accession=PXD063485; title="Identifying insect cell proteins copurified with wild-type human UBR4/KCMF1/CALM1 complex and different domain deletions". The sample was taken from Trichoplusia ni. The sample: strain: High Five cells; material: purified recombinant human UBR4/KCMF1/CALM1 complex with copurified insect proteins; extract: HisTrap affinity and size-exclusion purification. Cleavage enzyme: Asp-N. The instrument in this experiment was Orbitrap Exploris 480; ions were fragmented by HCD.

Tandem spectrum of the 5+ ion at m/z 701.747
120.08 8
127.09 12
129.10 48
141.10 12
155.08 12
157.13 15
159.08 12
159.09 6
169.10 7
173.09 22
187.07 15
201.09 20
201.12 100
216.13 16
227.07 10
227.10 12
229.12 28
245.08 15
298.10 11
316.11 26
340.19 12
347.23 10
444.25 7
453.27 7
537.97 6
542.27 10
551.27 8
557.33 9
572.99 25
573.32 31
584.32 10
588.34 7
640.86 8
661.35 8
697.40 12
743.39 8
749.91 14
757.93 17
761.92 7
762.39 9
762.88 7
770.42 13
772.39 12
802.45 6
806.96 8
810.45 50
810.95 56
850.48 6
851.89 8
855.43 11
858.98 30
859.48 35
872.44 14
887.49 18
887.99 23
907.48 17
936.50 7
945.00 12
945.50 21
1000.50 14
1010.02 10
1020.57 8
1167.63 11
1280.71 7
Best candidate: DLSKIGEEQTAEDAEDGPPELLFIHGGHTAKIS (near certain)
Mods: none
Formula: C152H238N40O55
Calculated monoisotopic mass: 3503.7056 Da
From protein: Probable histone-binding protein Caf1 (LOC113509042, A0A7E5X604)
Organism: Trichoplusia ni
Stretches of unproven order: D1-L2, S3-K4, G6-E7, A11-E15, G26-A30, K31-S33
Assignments: immonium F = 120.08; GP-CO internal = 127.09; GP internal = 155.08; GE-CO internal = 159.08; TA internal = 173.09; GE internal = 187.07; AE internal = 201.09; a2+ = 201.12; SK internal = 216.13; ED-H2O internal = 227.07; PE internal = 227.10; b2+ = 229.12; ED internal = 245.08; GEE-H2O internal = 298.10; GEE internal = 316.11; PEL internal = 340.19; y3+ = 347.23; b4+ = 444.25; PELL internal = 453.27; b10-H2O++ = 542.27; b10++ = 551.27; b5+ = 557.33; y16+++ = 572.99; y16+++ isotope = 573.32; y11++ = 584.32; y12++ = 640.86; y13++ = 697.40; b7+ = 743.39; y14++ = 761.92; y8+ = 770.42; y15++ = 810.45; y15++ isotope = 810.95; y16++ = 858.98; y16++ isotope = 859.48; b8+ = 872.44; y17++ = 887.49; y17++ isotope = 887.99; y9+ = 907.48; y18-NH3++ = 936.50; y18++ = 945.00; y18++ isotope = 945.50; b9+ = 1000.50; y10+ = 1020.57; y11+ = 1167.63; y12+ = 1280.71